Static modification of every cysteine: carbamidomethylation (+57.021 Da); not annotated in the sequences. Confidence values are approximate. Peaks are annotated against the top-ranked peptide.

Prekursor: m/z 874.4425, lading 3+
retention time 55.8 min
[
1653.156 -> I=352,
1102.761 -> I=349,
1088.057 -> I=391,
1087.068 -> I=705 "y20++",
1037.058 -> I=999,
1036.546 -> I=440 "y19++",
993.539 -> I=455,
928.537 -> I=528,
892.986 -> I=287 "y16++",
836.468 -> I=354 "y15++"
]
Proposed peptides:
1. ETAM[Oxidation]TSEALLSFAHEIVETLVASR: possible

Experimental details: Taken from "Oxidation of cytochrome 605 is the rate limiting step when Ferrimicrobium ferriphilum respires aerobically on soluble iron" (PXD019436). The sample was sourced from Ferrimicrobium acidiphilum DSM 19497. Sample conditions: strain: DSM 19497; material: cells. Cleavage enzyme: trypsin. Acquisition details: instrument Orbitrap Fusion, fragmentation HCD.